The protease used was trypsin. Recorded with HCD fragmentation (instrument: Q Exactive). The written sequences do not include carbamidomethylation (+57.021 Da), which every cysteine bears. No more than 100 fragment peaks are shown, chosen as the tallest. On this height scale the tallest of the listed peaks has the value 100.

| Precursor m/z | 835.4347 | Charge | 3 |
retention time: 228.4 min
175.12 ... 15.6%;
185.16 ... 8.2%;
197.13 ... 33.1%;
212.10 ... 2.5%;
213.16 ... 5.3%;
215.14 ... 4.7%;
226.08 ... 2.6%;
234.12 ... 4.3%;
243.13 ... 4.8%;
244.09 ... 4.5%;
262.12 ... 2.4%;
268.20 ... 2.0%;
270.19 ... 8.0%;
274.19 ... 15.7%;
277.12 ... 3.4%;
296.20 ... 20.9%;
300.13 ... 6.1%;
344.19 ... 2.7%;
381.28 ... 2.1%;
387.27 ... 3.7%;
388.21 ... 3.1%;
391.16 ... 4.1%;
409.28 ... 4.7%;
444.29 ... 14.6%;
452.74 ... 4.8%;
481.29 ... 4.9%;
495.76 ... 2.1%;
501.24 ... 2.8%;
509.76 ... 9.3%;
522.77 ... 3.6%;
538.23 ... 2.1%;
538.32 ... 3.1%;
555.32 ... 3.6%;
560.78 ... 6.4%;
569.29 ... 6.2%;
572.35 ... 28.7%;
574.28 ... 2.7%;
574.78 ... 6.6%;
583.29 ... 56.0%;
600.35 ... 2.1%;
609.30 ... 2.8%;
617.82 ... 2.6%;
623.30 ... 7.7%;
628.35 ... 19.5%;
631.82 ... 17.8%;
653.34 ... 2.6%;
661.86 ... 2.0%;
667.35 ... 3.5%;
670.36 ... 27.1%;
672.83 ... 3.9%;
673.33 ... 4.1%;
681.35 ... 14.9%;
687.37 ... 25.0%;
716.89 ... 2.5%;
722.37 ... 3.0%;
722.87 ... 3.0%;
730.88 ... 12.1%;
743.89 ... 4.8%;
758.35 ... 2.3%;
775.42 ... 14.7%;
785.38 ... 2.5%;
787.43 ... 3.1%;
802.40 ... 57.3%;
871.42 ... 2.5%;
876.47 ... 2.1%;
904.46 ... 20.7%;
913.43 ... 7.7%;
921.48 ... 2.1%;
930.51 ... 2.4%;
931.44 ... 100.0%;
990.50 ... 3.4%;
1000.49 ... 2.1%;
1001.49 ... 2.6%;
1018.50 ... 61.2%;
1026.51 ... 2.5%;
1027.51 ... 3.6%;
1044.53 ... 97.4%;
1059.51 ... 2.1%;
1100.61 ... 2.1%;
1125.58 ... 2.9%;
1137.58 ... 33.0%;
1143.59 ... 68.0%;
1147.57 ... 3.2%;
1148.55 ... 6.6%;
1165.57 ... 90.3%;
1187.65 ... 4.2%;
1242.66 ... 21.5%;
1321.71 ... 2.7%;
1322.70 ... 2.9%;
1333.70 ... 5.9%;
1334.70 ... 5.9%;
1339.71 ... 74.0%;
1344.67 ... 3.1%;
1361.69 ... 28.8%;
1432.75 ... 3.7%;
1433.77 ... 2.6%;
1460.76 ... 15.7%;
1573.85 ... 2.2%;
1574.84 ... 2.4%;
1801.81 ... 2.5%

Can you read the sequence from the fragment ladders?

Converting the precursor at m/z 835.4347 (3+) to neutral mass gives 2503.282 Da.

y ladder, read from the C-terminal end, beginning with water plus a proton (19.018):
y1 175.12: +156.10 = R
y2 274.19: +99.07 = V
y3 387.27: +113.08 = L/I
y4 444.29: +57.02 = G
y5 572.35: +128.06 = Q
y6 687.37: +115.02 = D
y7 802.40: +115.03 = D
y8 931.44: +129.04 = tentatively E
y9 1044.53: +113.09 = L/I
y10 1143.59: +99.06 = V
y11 1242.66: +99.07 = V
y12 1339.71: +97.05 = P
Whole peptide (MH+) minus the last y ion: 1164.58 = an unassigned stretch

The b-ion series, read from the N-terminus, with a start of 1.007 (one proton):
b2 270.19: +269.18 = a gap consistent with L/I + R
b4 481.29: +211.10 = a gap consistent with N + P
b5 628.35: +147.06 = F
b6 775.42: +147.07 = F
b7 904.46: +129.04 = E
b8 1018.50: +114.04 = N
b9 1165.57: +147.07 = F
b11 1361.69: +196.12 = a gap consistent with P + V
b12 1460.76: +99.07 = V
b13 1573.85: +113.09 = L/I

These steps get as far as {269.18}{211.10}FFENFPVVL{129.04}DDQGLVR, leaving the gaps open. Each L may be isoleucine.

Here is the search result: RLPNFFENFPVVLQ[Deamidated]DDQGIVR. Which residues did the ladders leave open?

RL accounts for the 269.18 gap (calc. 269.185).
PN accounts for the 211.10 gap (calc. 211.096).
Q[Deamidated] accounts for the 129.04 gap (calc. 129.043).
Whole peptide: calculated 2503.286 Da, measured 2503.282.

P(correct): 99%
Fragment ions:
ion	m/z
y8	931.44
y9	1044.53
b9	1165.57
y12	1339.71
y10	1143.59
b8	1018.50
y7	802.40
b9²⁺	583.29
internal PV	197.13
a9	1137.58
b11	1361.69
y5	572.35
y12²⁺	670.36
y6	687.37
y11	1242.66
internal PVV	296.20
b7	904.46
b5	628.35
b10²⁺	631.82
y2	274.19
b12	1460.76
y1	175.12
b11²⁺	681.35
b6	775.42
y4	444.29
b12²⁺	730.88
b8²⁺	509.76
internal VL-CO	185.16
b2	270.19
y8-H2O	913.43
b10-NH3²⁺	623.30
b9-NH3	1148.55
b9-NH3²⁺	574.78
a11 M+1	1334.70
a11	1333.70
internal VL	213.16
b4	481.29
y13²⁺	743.89
b7²⁺	452.74
internal LQ[Deamidated]	243.13
internal PVVL	409.28
internal LQ[Deamidated]-CO	215.14
internal EN	244.09
internal NF-CO	234.12
b11-NH3²⁺ M+1	673.33
internal FEN	391.16
b11-NH3²⁺	672.83
y3	387.27
y9²⁺	522.77
y5-NH3	555.32
internal FE	277.12
a8	990.50
b9-H2O	1147.57
b11-NH3	1344.67
b13²⁺	787.43
internal PVVLQ[Deamidated]	538.32
b6²⁺	388.21
b12-NH3²⁺ M+1	722.87
b12-NH3²⁺	722.37
y12-H2O M+1	1322.70
y10-H2O	1125.58
b8-NH3²⁺	501.24
b9-H2O²⁺	574.28
y12-H2O	1321.71
y6²⁺	344.19
internal EN-H2O	226.08
internal PVVLQ[Deamidated]D	653.34
b8-NH3	1001.49
internal PN	212.10
y9-H2O	1026.51
internal NF	262.12
b13 M+1	1574.84
b13	1573.85
a5	600.35
b18²⁺	1059.51
internal NFFE	538.23
a7	876.47
b8-H2O	1000.49